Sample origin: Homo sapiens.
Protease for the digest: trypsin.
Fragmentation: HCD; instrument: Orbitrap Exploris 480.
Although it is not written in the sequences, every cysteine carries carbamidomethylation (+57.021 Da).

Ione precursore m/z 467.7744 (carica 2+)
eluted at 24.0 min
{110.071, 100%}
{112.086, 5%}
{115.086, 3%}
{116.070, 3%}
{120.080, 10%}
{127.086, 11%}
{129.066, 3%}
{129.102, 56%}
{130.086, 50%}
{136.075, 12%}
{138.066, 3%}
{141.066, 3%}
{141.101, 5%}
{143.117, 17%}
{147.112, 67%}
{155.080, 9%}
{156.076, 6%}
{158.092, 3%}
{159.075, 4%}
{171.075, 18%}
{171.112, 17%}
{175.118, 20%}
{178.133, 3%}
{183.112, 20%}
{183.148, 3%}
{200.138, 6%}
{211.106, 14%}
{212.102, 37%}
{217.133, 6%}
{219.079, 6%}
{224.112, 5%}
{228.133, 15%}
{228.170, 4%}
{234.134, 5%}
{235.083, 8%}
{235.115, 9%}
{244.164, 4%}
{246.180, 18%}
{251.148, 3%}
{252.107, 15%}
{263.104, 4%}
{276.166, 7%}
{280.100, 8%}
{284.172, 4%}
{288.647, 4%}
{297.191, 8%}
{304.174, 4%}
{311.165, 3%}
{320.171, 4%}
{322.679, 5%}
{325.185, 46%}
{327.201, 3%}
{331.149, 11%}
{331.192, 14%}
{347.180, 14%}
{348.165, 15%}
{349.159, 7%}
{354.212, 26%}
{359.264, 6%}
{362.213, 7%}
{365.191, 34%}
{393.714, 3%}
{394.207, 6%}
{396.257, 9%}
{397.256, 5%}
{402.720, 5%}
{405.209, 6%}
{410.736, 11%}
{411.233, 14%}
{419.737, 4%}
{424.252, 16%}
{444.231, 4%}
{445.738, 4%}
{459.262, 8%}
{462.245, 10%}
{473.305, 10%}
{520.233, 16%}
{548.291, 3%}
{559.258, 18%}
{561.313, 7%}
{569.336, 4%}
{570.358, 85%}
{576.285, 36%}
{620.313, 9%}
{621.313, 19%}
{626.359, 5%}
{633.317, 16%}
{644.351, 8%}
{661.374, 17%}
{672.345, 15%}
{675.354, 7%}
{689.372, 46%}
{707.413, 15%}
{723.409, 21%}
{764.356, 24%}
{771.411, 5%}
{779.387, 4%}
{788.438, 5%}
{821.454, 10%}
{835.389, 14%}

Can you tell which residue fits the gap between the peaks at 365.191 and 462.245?
They sit 97.054 apart, and that matches proline (P) (residue mass 97.053).

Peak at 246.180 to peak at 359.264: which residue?
Peak-to-peak difference 113.084; matches leucine or isoleucine (L/I), residue mass 113.084.

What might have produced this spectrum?
LNHPNIVK
Chance of being right: 99%
Not ruled out: none

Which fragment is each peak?
imm H at 110.07, y1-H2O+ at 129.10, y1-NH3+ at 130.09, y1+ at 147.11, a2+ at 200.14, b2-NH3+ at 211.11, PN internal at 212.10, NH-CO internal at 224.11, b2+ at 228.13, y2-H2O+ at 228.17, HP internal at 235.12, y2+ at 246.18, NH internal at 252.11, b5++ at 288.65, PNI internal at 325.19, NIV internal at 327.20, b3-H2O+ at 347.18, b3-NH3+ at 348.17, NHP internal at 349.16, y6++ at 354.21, y3+ at 359.26, b3+ at 365.19, y7-NH3++ at 402.72, y7++ at 411.23, PNIV internal at 424.25, b4-H2O+ at 444.23, precursor-NH3++ at 459.26, b4+ at 462.25, y4+ at 473.31, a5+ at 548.29, b5-NH3+ at 559.26, y5+ at 570.36, b5+ at 576.29, a6+ at 661.37, b6-NH3+ at 672.35, b6+ at 689.37, y6+ at 707.41, b7-NH3+ at 771.41, b7+ at 788.44, y7+ at 821.45